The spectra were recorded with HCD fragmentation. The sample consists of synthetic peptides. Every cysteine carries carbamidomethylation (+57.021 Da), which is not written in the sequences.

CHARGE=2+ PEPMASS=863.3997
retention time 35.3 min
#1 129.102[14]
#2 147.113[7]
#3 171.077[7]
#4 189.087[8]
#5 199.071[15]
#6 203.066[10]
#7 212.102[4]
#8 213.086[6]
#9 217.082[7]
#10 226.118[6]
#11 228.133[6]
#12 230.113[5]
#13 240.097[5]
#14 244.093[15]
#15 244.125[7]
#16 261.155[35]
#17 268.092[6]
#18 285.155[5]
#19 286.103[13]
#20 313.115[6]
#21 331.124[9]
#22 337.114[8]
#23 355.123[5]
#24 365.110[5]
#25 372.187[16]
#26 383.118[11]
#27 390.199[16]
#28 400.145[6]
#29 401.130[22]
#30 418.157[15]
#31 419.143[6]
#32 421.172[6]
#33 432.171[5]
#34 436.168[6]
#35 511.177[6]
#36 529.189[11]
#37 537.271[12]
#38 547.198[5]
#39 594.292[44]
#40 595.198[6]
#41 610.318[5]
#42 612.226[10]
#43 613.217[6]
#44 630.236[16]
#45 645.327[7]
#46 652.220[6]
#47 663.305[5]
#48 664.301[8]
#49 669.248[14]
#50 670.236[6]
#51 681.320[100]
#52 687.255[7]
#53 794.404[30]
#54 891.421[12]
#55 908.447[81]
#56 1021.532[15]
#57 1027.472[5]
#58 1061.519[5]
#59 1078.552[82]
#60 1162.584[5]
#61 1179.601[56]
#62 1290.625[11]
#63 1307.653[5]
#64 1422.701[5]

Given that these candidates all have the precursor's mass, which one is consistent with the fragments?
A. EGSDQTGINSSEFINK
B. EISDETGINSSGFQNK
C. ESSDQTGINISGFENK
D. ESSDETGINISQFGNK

Answer C: ESSDQTGINISGFENK. Series b and y, matched ions: 2 for A, 2 for B, 16 for C and 6 for D.

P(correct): 0.99
Peak annotations: 129.102 = y1-H2O, 147.113 = y1, 189.087 = a2, 199.071 = b2-H2O, 203.066 = internal SD, 212.102 = internal QT-H2O, 217.082 = b2, 228.133 = internal IN, 230.113 = internal QT, 244.093 = internal DQ, 261.155 = y2, 285.155 = internal GIN, 286.103 = b3-H2O, 313.115 = internal SDQ-H2O, 331.124 = internal SDQ, 372.187 = y3-H2O, 390.199 = y3, 401.130 = b4-H2O, 418.157 = internal SSDQ, 419.143 = b4, 421.172 = internal SGFE, 432.171 = internal SDQT, 529.189 = b5-H2O, 537.271 = y4, 547.198 = b5, 594.292 = y5, 630.236 = b6-H2O, 645.327 = y12-H2O++, 663.305 = y6-H2O, 664.301 = y6-NH3, 681.320 = y6, 687.255 = b7-H2O, 794.404 = y7, 891.421 = y8-NH3, 908.447 = y8, 1021.532 = y9, 1027.472 = b10-H2O, 1061.519 = y10-NH3, 1078.552 = y10, 1162.584 = y11-NH3, 1179.601 = y11, 1290.625 = y12-NH3, 1307.653 = y12, 1422.701 = y13